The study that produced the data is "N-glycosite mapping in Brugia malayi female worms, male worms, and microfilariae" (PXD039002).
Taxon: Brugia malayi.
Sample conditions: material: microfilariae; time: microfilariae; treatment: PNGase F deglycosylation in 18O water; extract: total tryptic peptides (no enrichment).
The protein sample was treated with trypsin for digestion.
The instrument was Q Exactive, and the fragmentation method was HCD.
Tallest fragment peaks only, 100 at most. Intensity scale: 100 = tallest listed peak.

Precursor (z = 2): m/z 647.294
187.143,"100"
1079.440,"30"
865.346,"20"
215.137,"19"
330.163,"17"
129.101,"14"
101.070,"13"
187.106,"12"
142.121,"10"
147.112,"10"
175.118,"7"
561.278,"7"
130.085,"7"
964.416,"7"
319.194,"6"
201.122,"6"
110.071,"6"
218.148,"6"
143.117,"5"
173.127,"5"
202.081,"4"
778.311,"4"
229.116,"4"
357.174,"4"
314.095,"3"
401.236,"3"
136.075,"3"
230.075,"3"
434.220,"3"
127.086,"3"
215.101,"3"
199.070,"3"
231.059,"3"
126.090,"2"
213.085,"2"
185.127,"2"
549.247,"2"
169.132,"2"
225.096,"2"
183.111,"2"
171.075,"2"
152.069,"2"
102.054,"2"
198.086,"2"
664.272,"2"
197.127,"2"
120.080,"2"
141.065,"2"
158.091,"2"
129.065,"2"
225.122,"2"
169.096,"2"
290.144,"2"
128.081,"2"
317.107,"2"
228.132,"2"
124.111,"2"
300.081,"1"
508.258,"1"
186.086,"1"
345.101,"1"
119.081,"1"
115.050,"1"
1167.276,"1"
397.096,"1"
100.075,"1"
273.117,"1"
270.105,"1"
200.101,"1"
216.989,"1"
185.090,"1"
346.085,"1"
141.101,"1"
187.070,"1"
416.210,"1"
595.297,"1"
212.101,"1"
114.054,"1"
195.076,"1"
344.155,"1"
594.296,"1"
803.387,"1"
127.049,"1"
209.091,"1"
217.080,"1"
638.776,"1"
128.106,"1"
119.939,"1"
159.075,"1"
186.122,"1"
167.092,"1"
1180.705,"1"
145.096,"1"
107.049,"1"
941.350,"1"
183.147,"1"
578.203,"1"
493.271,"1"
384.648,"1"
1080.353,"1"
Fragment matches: 187.143 (a2), 1079.440 (y10), 865.346 (y8), 215.137 (b2), 330.163 (b3), 129.101 (y1-H2O), 187.106 (int(VS)), 147.112 (y1), 130.085 (y1-NH3), 964.416 (y9), 319.194 (y3), 201.122 (y2-NH3), 218.148 (y2), 202.081 (int(SN)), 778.311 (y7), 229.116 (int(ID)), 230.075 (int(ND)), 434.220 (y4), 215.101 (int(DV)), 199.070 (int(DT-H2O)), 231.059 (int(DD)), 549.247 (y5), 664.272 (y6), 197.127 (b2-H2O), 169.096 (int(VS-H2O)), 317.107 (int(SND)), 345.101 (int(NDD)), 346.085 (int(DDD)), 416.210 (y4-H2O), 217.080 (int(DT)), 638.776 (precursor-NH3 2+)
Putative peptide: TIDVSNDDDTAK
Confidence: 0.99
Modifications: none
Molecular formula: C51H84N14O25
Monoisotopic mass: 1292.5732 Da
Bond coverage: 10 of 11
Source protein: Bm8924 (Bm8924, A0A7I4NNF9)
Protein's organism: Brugia malayi
Order not fixed by the main ion series: T1-I2